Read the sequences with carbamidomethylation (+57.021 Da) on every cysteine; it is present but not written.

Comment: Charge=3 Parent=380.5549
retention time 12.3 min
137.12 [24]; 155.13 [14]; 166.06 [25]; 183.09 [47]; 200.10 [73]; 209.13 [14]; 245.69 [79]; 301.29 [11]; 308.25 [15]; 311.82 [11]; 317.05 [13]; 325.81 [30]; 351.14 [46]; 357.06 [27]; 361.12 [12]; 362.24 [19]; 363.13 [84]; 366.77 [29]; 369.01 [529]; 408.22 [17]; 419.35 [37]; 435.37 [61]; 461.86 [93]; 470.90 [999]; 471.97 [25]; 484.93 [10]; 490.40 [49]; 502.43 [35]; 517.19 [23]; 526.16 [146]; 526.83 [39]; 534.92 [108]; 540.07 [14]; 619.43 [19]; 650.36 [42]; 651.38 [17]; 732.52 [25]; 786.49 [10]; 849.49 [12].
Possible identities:
1) AQAHIEAGAK[+8.0142]K[+8.0142] (prob. 99%)
Modifications: a heavy SILAC label on K10 and a heavy SILAC label on K11; Formula: C36[13C]12H82N12[15N]4O15; Calculated monoisotopic mass: 1138.6430 Da; Share of listed intensity explained: 66%; Residues whose order the peaks leave open: G8-A9
Peak labels: 419.35 [y4] | 490.40 [y5 +A] | 245.69 [y5^2] | 619.43 [y6 +E] | 732.52 [y7 +I] | 366.77 [y7^2] | 435.37 [y8^2 +H] | 470.90 [y9^2 +A] | 534.92 [y10^2 +Q] | 200.10 [b2 +AQ] | 408.22 [b4 +AH] | 650.36 [b6 +IE] | 325.81 [b6^2] | 849.49 [b9 +AGA] | 137.12 [y1-18] | 461.86 [y9-18^2] | 183.09 [b2-17] | 526.16 [y10-18^2 or y10-17^2] | 651.38 [b6 isotope]

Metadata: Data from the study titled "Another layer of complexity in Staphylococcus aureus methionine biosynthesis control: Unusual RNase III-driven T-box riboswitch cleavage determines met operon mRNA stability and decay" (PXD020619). Species of origin: Staphylococcus aureus subsp. aureus str. Newman. Peptides were produced with trypsin as the protease. Fragmentation type: CID. Fragment masses are of low resolution, good to about 0.5 m/z.